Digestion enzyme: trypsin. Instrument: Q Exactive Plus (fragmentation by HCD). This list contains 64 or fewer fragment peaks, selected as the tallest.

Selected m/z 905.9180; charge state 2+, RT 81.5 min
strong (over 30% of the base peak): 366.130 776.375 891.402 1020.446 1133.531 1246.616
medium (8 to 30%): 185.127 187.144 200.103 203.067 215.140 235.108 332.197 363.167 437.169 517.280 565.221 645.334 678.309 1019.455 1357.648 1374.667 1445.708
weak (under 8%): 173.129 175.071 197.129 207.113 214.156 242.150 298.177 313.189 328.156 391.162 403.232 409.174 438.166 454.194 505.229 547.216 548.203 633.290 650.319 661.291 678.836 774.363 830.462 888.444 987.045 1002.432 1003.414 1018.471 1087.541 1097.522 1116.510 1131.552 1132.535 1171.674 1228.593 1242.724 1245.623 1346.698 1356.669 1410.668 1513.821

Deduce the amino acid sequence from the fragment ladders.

Given a precursor m/z of 905.9180 and a charge of 2+, the neutral mass equals 1809.821 Da.

From the C-terminus, the y series, with water plus one proton (19.018) as its origin:
y1 185.127: +166.109 = R(+10.01)
y2 332.197: +147.070 = F
y3 403.232: +71.035 = A
y4 517.280: +114.048 = N
y5 645.334: +128.054 = Q
y6 776.375: +131.041 = M
y7 891.402: +115.027 = D
y8 1020.446: +129.044 = E
y9 1133.531: +113.085 = L/I
y10 1246.616: +113.085 = L/I
y11 1374.667: +128.051 = Q
y12 1445.708: +71.041 = A
Going from the last y ion to the whole peptide (MH+): 365.12 = an unread stretch

b ladder (N-terminus first), start = proton (1.007):
b2 203.067: +202.060 = a gap that fits A + M, or C + V, or D + S (order open)
b3 366.130: +163.063 = Y
b4 437.169: +71.039 = A
b5 565.221: +128.052 = Q
b6 678.309: +113.088 = L/I

Sequence with mass gaps: (202.060 Da)YAQLLEDMQNAFR[+10.0083]. Mass does not tell L from I, so L stands for either.

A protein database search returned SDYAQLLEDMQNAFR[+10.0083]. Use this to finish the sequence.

SD weighs 202.059, for the gap of 202.060.
Peptide mass: 1809.823 Da (calculated).

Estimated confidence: almost certain
Annotated peaks:
m/z 185.127: y1 +R[+10.0083]
m/z 332.197: y2 +F
m/z 403.232: y3 +A
m/z 517.280: y4 +N
m/z 645.334: y5 +Q
m/z 776.375: y6 +M
m/z 891.402: y7 +D
m/z 1020.446: y8 +E
m/z 1133.531: y9 +L
m/z 1246.616: y10 +L
m/z 1374.667: y11 +Q
m/z 1445.708: y12 +A
m/z 203.067: b2 +SD
m/z 366.130: b3 +Y
m/z 437.169: b4 +A
m/z 565.221: b5 +Q
m/z 678.309: b6 +L
m/z 1002.432: y8-H2O
m/z 1003.414: y8-NH3
m/z 1116.510: y9-NH3
m/z 1228.593: y10-H2O
m/z 1356.669: y11-H2O
m/z 1357.648: y11-NH3
m/z 678.836: y11-H2O++
m/z 547.216: b5-H2O
m/z 548.203: b5-NH3
m/z 661.291: b6-NH3
m/z 774.363: b7-NH3
m/z 175.071: a2
m/z 409.174: a4
m/z 650.319: a6
m/z 200.103: int. AQ
m/z 207.113: int. YA-CO
m/z 214.156: int. QL-CO
m/z 235.108: int. YA
m/z 242.150: int. QL
m/z 313.189: int. AQL
m/z 363.167: int. YAQ